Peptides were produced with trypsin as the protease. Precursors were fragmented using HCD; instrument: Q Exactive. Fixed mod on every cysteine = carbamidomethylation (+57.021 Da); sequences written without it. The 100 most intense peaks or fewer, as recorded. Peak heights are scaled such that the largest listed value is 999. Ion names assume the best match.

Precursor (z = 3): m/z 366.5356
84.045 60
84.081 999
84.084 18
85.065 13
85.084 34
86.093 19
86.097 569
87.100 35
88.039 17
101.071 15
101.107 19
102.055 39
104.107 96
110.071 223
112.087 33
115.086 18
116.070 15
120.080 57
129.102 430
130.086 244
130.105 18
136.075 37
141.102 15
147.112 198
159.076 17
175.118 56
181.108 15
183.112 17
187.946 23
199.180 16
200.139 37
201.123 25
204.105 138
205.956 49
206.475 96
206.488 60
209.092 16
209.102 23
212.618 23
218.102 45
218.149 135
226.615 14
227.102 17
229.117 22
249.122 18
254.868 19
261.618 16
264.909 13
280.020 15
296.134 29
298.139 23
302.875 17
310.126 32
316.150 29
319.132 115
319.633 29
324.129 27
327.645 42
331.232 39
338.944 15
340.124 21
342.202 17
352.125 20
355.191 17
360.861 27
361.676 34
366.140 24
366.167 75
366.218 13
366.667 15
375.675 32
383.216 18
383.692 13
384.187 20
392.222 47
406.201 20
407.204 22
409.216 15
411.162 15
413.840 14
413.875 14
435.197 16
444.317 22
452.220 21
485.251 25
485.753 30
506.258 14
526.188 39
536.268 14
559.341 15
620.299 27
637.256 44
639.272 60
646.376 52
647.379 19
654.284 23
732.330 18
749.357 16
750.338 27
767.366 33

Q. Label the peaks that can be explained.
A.
- 84.081: imm(K-NH3)
- 85.084: imm(K-NH3) 13C
- 86.097: imm(L/I)
- 87.100: imm(L/I) 13C
- 88.039: imm(D)
- 101.107: a_1
- 110.071: imm(H)
- 129.102: y_1-H2O
- 130.086: y_1-NH3
- 130.105: y_1-H2O 13C
- 147.112: y_1
- 181.108: internal AH-CO
- 200.139: y_2-H2O
- 201.123: y_2-NH3
- 209.102: internal AH
- 218.102: b_4-NH3^2+
- 218.149: y_2
- 226.615: b_4^2+
- 227.102: b_2-NH3
- 229.117: internal N(deam)L
- 261.618: b_5-NH3^2+
- 296.134: internal AHS
- 298.139: b_3-NH3
- 316.150: internal SN(deam)L
- 319.132: b_6-NH3^2+
- 319.633: b_6-NH3^2+ 13C
- 324.129: internal DAH
- 327.645: b_6^2+
- 331.232: y_3
- 340.124: internal HSN(deam)
- 342.202: internal N(deam)LL
- 360.861: p-NH3^3+
- 375.675: b_7-NH3^2+
- 383.216: y_7-H2O^2+
- 384.187: b_7^2+
- 392.222: y_7^2+
- 411.162: internal DAHS
- 435.197: b_4-NH3
- 444.317: y_4
- 452.220: b_4
- 485.251: y_9^2+
- 485.753: y_9^2+ 13C
- 559.341: y_5
- 637.256: b_6-NH3
- 646.376: y_6
- 647.379: y_6 13C
- 654.284: b_6
- 749.357: b_7-H2O
- 750.338: b_7-NH3
- 767.366: b_7

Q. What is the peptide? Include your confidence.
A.
#1 KDAHSN(deam)LLAK | 98%

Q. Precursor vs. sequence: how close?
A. The theoretical value, m/z 366.5365, yields a relative error of -2.5 ppm.

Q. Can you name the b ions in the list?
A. b4, b6 and b7.